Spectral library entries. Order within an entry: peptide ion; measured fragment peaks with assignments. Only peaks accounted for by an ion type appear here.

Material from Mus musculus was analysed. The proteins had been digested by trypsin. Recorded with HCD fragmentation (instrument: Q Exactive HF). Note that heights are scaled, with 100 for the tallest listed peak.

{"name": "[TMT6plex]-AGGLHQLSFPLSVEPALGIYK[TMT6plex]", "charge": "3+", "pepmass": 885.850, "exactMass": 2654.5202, "msms": [[110.072,9,"immonium H"],[141.102,5,"internal PA-CO"],[169.097,12,"internal PA"],[183.149,10,"internal PL-CO"],[211.144,8,"internal PL"],[230.170,13,"intact tag"],[280.166,12,"internal PLS-H2O"],[298.176,10,"internal PLS"],[333.200,10,"b5^2"],[339.203,8,"internal PALG"],[376.276,29,"y1"],[397.229,46,"b6^2"],[453.772,27,"b7^2"],[488.283,43,"b8-H2O^2"],[497.288,21,"b8^2"],[500.339,5,"a4"],[526.288,12,"internal PLSVE"],[528.335,18,"b4"],[539.340,56,"y2"],[561.817,31,"b9-H2O^2"],[562.318,33,"b9-H2O^2+i"],[570.821,11,"b9^2"],[571.323,11,"b9^2+i"],[619.350,5,"b10^2"],[619.850,6,"b10^2+i"],[637.397,5,"a5"],[652.422,14,"y3"],[665.393,32,"b5"],[709.445,62,"y4"],[710.396,8,"b12-H2O^2"],[793.452,19,"b6"],[822.529,23,"y5"],[833.460,6,"b14^2"],[833.963,12,"b14^2+i"],[893.567,10,"y6"],[906.536,21,"b7"],[975.564,9,"b8-H2O"],[990.619,100,"y7"],[993.559,14,"b8"],[994.571,15,"b8+i"],[1101.654,6,"y8-H2O"],[1102.660,6,"y8-H2O+i"],[1112.643,10,"y18-NH3^2"],[1119.661,18,"y8"],[1120.666,18,"y8+i"],[1122.624,14,"b9-H2O"],[1123.629,15,"b9-H2O+i"],[1140.636,27,"b9"],[1218.731,7,"y9"],[1219.734,7,"y9+i"],[1305.763,8,"y10"],[1306.764,11,"y10+i"],[1515.900,10,"y12"],[1516.906,16,"y12+i"]]}
Conf.: very high, 99%

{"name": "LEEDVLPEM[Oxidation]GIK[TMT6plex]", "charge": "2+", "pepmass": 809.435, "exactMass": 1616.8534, "msms": [[199.109,2,"internal PE-CO"],[213.160,4,"internal VL"],[215.103,4,"internal DV"],[215.139,8,"a2"],[227.103,4,"internal PE"],[230.171,5,"intact tag"],[241.083,2,"internal EE-H2O"],[243.134,18,"b2"],[245.077,6,"internal ED"],[259.094,3,"internal EE"],[326.135,3,"internal EDV-H2O"],[328.187,6,"internal DVL"],[344.146,10,"internal EDV"],[356.109,7,"internal EED-H2O"],[372.176,6,"b3"],[374.118,8,"internal EED"],[376.276,25,"y1"],[457.229,7,"internal EDVL"],[460.260,10,"y6^2"],[469.195,4,"b4-H2O"],[473.188,7,"internal EEDV"],[487.204,17,"b4"],[489.360,4,"y2"],[516.802,3,"y7^2"],[544.244,2,"internal PEM[Oxidation]GI"],[546.382,14,"y3"],[558.278,10,"a5"],[568.263,2,"b5-H2O"],[586.273,11,"b5"],[629.419,13,"y4-CH4SO"],[693.417,9,"y4"],[758.464,4,"y5-CH4SO"],[822.461,4,"y5"],[855.515,100,"y6-CH4SO"],[901.503,2,"y6-H2O"],[919.513,73,"y6"],[968.599,15,"y7-CH4SO"],[1032.598,10,"y7"],[1067.668,2,"y8-CH4SO"]]}
Conf.: very high, 99%

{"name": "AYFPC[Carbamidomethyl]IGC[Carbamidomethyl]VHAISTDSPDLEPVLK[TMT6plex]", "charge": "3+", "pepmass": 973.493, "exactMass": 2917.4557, "msms": [[120.081,18,"immonium F"],[136.076,8,"immonium Y"],[169.134,8,"internal PV-CO"],[197.129,5,"internal PV"],[207.113,19,"a2"],[213.087,7,"internal PD"],[230.096,2,"internal PC[Carbamidomethyl]-CO"],[230.170,6,"intact tag"],[235.108,18,"b2"],[258.091,7,"internal PC[Carbamidomethyl]"],[300.119,2,"internal DSP"],[326.171,5,"internal PDL"],[343.244,8,"y4^2"],[371.175,3,"internal PC[Carbamidomethyl]I"],[376.276,24,"y1"],[382.176,2,"b3"],[405.159,2,"internal FPC[Carbamidomethyl]"],[455.215,5,"internal PDLE"],[489.360,32,"y2"],[588.225,2,"internal PC[Carbamidomethyl]IGC[Carbamidomethyl]"],[588.429,9,"y3"],[685.481,100,"y4"],[687.295,2,"internal PC[Carbamidomethyl]IGC[Carbamidomethyl]V"],[796.513,5,"y5-H2O"],[814.524,11,"y5"],[927.608,6,"y6"],[1042.637,3,"y7"],[1139.688,7,"y8"],[1226.721,5,"y9"],[1269.152,5,"y21^2"],[1276.560,2,"b11"],[1389.644,2,"b12"],[1529.828,4,"y12"]]}
Conf.: very high, 99%